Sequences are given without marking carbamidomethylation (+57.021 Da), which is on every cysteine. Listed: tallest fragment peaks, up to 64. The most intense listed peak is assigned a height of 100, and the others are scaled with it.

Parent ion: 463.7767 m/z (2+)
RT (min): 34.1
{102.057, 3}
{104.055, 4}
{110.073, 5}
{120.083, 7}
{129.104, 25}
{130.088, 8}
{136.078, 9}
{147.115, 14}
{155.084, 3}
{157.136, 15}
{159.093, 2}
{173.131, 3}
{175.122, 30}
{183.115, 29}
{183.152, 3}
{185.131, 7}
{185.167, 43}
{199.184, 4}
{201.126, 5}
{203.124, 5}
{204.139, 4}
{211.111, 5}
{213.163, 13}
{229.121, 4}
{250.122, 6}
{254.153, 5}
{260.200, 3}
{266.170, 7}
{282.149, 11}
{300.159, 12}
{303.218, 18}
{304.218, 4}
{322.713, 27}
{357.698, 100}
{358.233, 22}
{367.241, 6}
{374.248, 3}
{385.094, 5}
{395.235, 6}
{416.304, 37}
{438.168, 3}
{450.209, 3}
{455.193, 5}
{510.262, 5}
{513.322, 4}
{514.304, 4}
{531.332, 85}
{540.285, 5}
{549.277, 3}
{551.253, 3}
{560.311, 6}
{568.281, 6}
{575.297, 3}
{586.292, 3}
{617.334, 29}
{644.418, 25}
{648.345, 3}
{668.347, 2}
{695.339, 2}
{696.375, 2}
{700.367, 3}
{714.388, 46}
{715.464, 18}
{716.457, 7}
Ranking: {"VLPGGENLK": "near certain"}
Modified residues: none
Chemical formula: C41H71N11O13
Monoisotopic mass: 925.5233 Da
Mass error: +16.8 ppm
Share of listed intensity explained: 39%
Bonds covered: 6 of 8
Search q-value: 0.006
Source protein: 2,3-bisphosphoglycerate-dependent phosphoglycerate mutase (gpmA, A0A1D2LKI9)
Neutral mass: 925.539 Da
Order taken from the database: V1-L2, G5-E6
Labelled peaks:
mz,ion
147.115,y1 +K
260.200,y2 +L
374.248,y3 +N
560.311,y5 +GE
617.334,y6 +G
714.388,y7 +P
357.698,y7 2+
213.163,b2 +VL
367.241,b4 +PG
129.104,y1-H2O
130.088,y1-NH3
696.375,y7-H2O
185.167,a2
455.193,int. PGGEN
568.281,int. PGGENL
102.057,Imm-E

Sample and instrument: Recorded for this sample: material: bacterial cells; medium: meat simulation medium; time: exponential growth phase. Protease: trypsin. Instrument: Q Exactive HF-X; fragmentation: HCD.